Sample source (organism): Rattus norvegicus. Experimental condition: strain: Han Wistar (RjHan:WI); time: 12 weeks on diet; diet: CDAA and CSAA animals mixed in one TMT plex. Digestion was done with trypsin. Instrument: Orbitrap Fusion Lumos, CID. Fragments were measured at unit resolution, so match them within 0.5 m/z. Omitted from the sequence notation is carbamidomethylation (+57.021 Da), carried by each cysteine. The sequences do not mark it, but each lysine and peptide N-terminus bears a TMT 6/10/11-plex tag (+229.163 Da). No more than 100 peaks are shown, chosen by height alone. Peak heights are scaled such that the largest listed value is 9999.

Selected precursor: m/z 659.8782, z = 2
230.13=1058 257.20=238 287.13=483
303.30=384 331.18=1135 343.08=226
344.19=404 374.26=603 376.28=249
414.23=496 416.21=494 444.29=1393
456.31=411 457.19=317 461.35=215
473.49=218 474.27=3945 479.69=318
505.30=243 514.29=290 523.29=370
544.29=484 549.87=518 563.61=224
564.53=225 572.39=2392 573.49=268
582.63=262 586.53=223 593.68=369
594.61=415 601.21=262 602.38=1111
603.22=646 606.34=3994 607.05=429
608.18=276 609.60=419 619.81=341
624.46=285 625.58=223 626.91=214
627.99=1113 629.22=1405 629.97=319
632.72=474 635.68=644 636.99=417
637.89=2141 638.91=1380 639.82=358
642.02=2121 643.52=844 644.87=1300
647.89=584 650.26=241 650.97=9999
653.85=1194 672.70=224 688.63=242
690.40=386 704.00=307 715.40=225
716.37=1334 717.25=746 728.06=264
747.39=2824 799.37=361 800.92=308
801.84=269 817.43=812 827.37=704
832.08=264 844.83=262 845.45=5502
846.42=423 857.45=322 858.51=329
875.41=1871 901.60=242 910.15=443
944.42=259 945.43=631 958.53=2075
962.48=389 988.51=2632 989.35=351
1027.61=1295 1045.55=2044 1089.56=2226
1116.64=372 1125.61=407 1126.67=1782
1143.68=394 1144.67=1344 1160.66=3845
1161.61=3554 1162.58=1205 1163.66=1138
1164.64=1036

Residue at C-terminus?
Arginine, R.

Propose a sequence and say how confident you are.
TLQGSELSVR
Certainty: confident, 99%
Competing matches: nothing close

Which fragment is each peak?
a1 at 303.30, b1 at 331.18, y3-NH3 at 344.19, a2 at 416.21, b2 at 444.29, y4-H2O at 456.31, y4 at 474.27, a3 at 544.29, b3 at 572.39, b3 M+1 at 573.49, b4 at 629.22, prec-H2O++ at 650.97, y6 at 690.40, b5 at 716.37, b5 M+1 at 717.25, y7 at 747.39, a6 at 817.43, b6-H2O at 827.37, b6 at 845.45, b6 M+1 at 846.42, y8-H2O at 857.45, y8 at 875.41, b7 at 958.53, y9 at 988.51, y9 M+1 at 989.35, b8-H2O at 1027.61, b8 at 1045.55, a9 at 1116.64, b9-H2O at 1126.67, b9 at 1144.67

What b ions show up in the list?
b1, b2, b3, b4, b5, b6, b7, b8 and b9.

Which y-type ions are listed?
y4, y6, y7, y8 and y9.

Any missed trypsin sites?
Missed cleavages: none.